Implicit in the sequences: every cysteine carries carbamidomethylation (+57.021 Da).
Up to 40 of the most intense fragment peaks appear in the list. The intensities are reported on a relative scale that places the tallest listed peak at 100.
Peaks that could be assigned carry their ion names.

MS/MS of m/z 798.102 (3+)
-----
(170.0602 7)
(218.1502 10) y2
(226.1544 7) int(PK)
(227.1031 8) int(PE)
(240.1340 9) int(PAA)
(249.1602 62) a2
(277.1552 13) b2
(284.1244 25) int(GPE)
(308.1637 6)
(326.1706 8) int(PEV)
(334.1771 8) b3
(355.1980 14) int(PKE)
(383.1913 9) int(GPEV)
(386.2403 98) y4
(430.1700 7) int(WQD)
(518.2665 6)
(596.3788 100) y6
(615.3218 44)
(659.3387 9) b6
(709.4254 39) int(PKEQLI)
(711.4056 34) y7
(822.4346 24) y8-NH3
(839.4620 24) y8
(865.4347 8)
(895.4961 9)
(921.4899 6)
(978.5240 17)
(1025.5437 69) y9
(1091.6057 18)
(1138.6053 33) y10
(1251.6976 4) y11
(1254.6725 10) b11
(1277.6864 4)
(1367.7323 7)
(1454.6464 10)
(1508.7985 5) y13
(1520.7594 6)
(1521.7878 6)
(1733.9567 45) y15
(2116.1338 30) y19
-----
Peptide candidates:
#1 YLGPEVPKEQLIWQDPLPAAK | confident, 99%
Mods: none; Elemental formula: C113H174N26O31; Monoisotopic mass: 2391.2838 Da; Intensity explained: 82%; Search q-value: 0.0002; Source protein: Catalase-peroxidase (katG, A0AA44WD45); Residues: 462-482; Measured neutral mass: 2391.284 Da; Residues whose order the peaks leave open: Y1-L2, P4-V6, P7-K8, E9-Q10, P16-L17, P18-A19, A20-K21

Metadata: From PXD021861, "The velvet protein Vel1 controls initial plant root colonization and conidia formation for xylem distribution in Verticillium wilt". This one is from Verticillium dahliae JR2. Enzyme: trypsin. MS/MS acquired on Q Exactive HF. The peak lists were processed by MaxQuant, which moves fragments of known charge to their 1+ m/z.